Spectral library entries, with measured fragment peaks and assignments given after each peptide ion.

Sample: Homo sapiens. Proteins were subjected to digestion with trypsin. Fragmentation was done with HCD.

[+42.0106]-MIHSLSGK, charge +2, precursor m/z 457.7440
(110.066, 25)
(110.072, 460) Imm-H
(120.081, 161)
(128.107, 22)
(129.103, 346) y1-H2O
(130.087, 139) y1-NH3
(136.076, 36)
(146.064, 166) a1
(147.113, 152) y1
(166.062, 41)
(173.115, 29)
(173.129, 759) int. SL-CO
(174.059, 107) b1
(175.119, 94)
(186.124, 37) y2-H2O
(201.124, 309) int. SL
(204.135, 190) y2
(223.156, 41) int. IH-CO
(225.099, 131) int. HS
(234.125, 23)
(242.151, 98)
(246.157, 38)
(251.151, 126) int. IH
(273.154, 25) y3-H2O
(290.163, 41)
(291.168, 278) y3
(292.663, 25)
(305.670, 118) y6-H2O^2
(314.675, 797) y6^2
(338.183, 131) int. IHS
(345.225, 117)
(358.209, 27)
(362.213, 36) y7-H2O^2
(371.219, 439) y7^2
(396.207, 36) a3
(404.252, 157) y4
(407.207, 34)
(424.201, 228) b3
(448.740, 124) precursor-H2O^2
(464.229, 36)
(473.273, 26) y5-H2O
(474.269, 404)
(482.239, 37)
(491.284, 701) y5
(493.226, 79) b4-H2O
(500.247, 32)
(511.236, 177) b4
(520.286, 27)
(584.315, 42)
(585.302, 114)
(602.228, 25)
(602.327, 673)
(606.307, 91) b5-H2O
(610.337, 176) y6-H2O
(624.313, 32)
(628.343, 825) y6
(693.340, 28) b6-H2O
(711.352, 63) b6
(715.412, 1000)
(725.427, 29)
(741.430, 249) y7
(750.361, 29) b7-H2O
(768.385, 30)
(785.452, 246)
Conf.: 0.99

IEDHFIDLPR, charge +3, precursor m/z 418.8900
(120.081, 720) Imm-F
(129.102, 218)
(130.086, 165)
(136.076, 318)
(147.113, 230)
(149.023, 194)
(156.076, 105)
(157.134, 93)
(173.129, 105)
(175.089, 77)
(175.119, 399) y1
(181.061, 72)
(183.113, 131)
(185.164, 119)
(199.071, 94)
(201.123, 498) int. ID-CO
(215.102, 79)
(215.139, 144) a2
(216.098, 133)
(225.098, 140) int. DH-CO
(229.117, 226) int. ID
(235.107, 154)
(236.066, 71)
(249.160, 277)
(253.093, 362) int. DH
(255.144, 286) y2-NH3
(257.140, 88) int. HF-CO
(263.102, 154)
(263.164, 103)
(272.171, 269) y2
(277.154, 192)
(285.134, 100) int. HF
(322.187, 99)
(328.187, 107)
(336.128, 140)
(341.715, 87)
(347.230, 131)
(348.192, 213)
(364.124, 437) int. EDH-H2O
(382.136, 308) int. EDH
(385.255, 1000) y3
(400.228, 623)
(401.221, 180)
(449.250, 251) y7^2
(455.771, 105)
(483.201, 129)
(484.289, 206)
(495.218, 110) b4
(500.282, 585) y4
(511.192, 111)
(529.203, 79) int. EDHF
(562.279, 279) y9-H2O^2
(571.283, 113) y9^2
(573.367, 93)
(583.358, 263)
(613.366, 720) y5
(642.287, 71) b5
(680.337, 84)
(682.424, 208)
(739.310, 119)
(748.365, 78)
(757.312, 88)
(760.434, 964) y6
(910.532, 94)
Conf.: 0.90

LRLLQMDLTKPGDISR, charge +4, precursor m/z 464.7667
(129.103, 382)
(130.087, 30)
(136.076, 124)
(147.113, 33)
(158.093, 33) y1-NH3
(167.082, 33)
(175.120, 81) y1
(199.181, 15)
(201.124, 125) int. IS
(212.140, 15) int. TK-H2O
(215.139, 45) int. LT
(219.081, 14) int. MD-CO
(229.118, 55) int. DL
(230.150, 120) int. TK
(233.165, 92)
(234.687, 119)
(247.075, 83) int. MD
(249.160, 53)
(251.068, 47)
(253.166, 191) b2-NH3
(261.160, 33)
(262.151, 17) y2
(270.109, 49) int. PGD
(270.193, 133) b2
(311.173, 40)
(312.713, 18) b5^2
(322.673, 61) y6^2
(331.721, 37)
(355.198, 18)
(355.281, 76) a3
(355.729, 15)
(366.251, 35) b3-NH3
(375.235, 168) y3
(382.296, 15)
(383.277, 121) b3
(386.718, 54) y7^2
(389.241, 18)
(405.205, 63)
(437.246, 35) y8^2
(447.217, 17)
(468.366, 128) a4
(490.266, 15) y4
(493.788, 38) y9^2
(494.306, 32)
(496.361, 229) b4
(513.392, 101)
(542.788, 14) y10-NH3^2
(547.284, 86) y5
(551.300, 70) y10^2
(556.348, 64)
(596.426, 84) a5
(617.341, 57)
(624.419, 224) b5
(627.309, 40) y6-NH3
(644.337, 1000) y6
(650.434, 16)
(651.346, 114)
(669.305, 33)
(669.431, 69)
(772.430, 112) y7
(853.465, 15) b7-NH3
(870.486, 43) b7
(873.481, 91) y8
(1101.596, 14) y10
Conf.: 0.99

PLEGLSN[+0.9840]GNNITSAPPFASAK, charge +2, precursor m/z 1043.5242
(120.081, 87) Imm-F
(129.102, 70) y1-H2O
(130.086, 47) y1-NH3
(136.076, 50)
(147.113, 70) y1
(175.119, 89)
(183.149, 169) a2
(199.108, 24)
(201.123, 42) y2-NH3
(211.144, 151) b2
(218.150, 44) y2
(232.140, 46)
(243.134, 23) int. LE
(300.156, 44) int. LEG
(305.181, 102) y3
(340.187, 104) b3
(376.219, 66) y4
(397.208, 151) b4
(400.255, 37)
(413.218, 58) int. APPF
(482.299, 162) a5
(500.251, 74) int. PPFAS
(510.291, 95) b5
(553.278, 23)
(569.330, 24) a6
(571.286, 38) int. PPFASA
(579.315, 43) b6-H2O
(589.299, 85)
(597.321, 64) b6
(620.339, 119) y6
(699.385, 81) y7-H2O
(712.353, 92) b7
(717.392, 1000) y7
(788.430, 110) y8
(813.906, 60)
(844.896, 39)
(875.464, 130) y9
(882.437, 23)
(883.411, 44) b9
(960.496, 61)
(976.509, 247) y10
(992.485, 57)
(997.459, 49) b10
(1011.006, 42)
(1032.499, 39)
(1034.514, 71) precursor-H2O^2
(1077.589, 54)
(1089.574, 43)
(1110.552, 120) b11
(1153.666, 22)
(1169.556, 46)
(1193.610, 22)
(1203.625, 49) y12
(1317.649, 23)
(1352.647, 67) b14-NH3
(1369.650, 53) b14
(1371.653, 23)
(1374.696, 115) y14
(1483.715, 53)
(1484.701, 39)
(1489.729, 65) y15
(1490.726, 70) y15 iso1
(1561.668, 37)
(1576.751, 105) y16
Conf.: 0.99